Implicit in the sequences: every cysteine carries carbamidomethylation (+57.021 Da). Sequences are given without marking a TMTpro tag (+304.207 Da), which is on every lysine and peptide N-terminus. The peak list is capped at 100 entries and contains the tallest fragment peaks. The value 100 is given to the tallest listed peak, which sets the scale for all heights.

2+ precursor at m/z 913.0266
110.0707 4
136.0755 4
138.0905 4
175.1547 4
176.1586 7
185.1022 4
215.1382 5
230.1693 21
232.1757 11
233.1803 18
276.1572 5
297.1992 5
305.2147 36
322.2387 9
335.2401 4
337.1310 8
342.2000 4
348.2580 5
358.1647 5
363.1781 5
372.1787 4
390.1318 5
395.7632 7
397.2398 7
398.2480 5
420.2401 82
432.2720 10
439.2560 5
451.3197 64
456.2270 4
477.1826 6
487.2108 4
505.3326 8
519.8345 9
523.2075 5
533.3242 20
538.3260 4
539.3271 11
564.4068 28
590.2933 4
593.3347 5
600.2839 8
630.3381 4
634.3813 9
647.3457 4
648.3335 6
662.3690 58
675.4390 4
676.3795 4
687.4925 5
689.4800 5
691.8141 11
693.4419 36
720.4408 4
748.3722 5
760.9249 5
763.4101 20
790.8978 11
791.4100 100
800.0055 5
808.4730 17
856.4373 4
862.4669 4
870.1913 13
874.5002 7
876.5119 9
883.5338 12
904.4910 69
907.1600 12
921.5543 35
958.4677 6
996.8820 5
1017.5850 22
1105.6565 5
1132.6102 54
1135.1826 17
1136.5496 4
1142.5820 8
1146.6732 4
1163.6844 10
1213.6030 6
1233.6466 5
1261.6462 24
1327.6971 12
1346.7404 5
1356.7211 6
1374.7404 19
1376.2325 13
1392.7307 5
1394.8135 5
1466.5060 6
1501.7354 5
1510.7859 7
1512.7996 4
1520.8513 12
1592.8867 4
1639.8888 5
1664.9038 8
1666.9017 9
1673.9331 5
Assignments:
mz,ion
451.3197,y1
564.4068,y2
693.4419,y3
808.4730,y4
921.5543,y5
1163.6844,y7
420.2401,b1
533.3242,b2
662.3690,b3
791.4100,b4
904.4910,b5
1017.5850,b6
1132.6102,b7
1261.6462,b8
1374.7404,b9
675.4390,y3-H2O
1146.6732,y7-NH3
1356.7211,b9-H2O
505.3326,a2
634.3813,a3
763.4101,a4
1233.6466,a8
1346.7404,a9
342.2000,int(IID)
372.1787,int(IEE)
305.2147,intact tag
Hits:
  DIEEIIDELK	very strong
Formula: C69[13C]14H139N13[15N]4O27
Monoisotopic mass: 1824.0377 Da
Matched intensity: 59%
Bond coverage: 9 of 9
Species: Homo sapiens
Neutral mass: 1824.039 Da
Residues the ladder does not order: none

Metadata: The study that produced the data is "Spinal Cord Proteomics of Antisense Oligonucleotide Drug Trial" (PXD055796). Source organism: Homo sapiens. Conditions of this sample: run type: fraction series; material: spinal cord tissue; extract: high-pH reversed-phase peptide fraction; fraction: 58. Digestion of the proteins employed trypsin. Which instrument and fragmentation? Orbitrap Astral and HCD.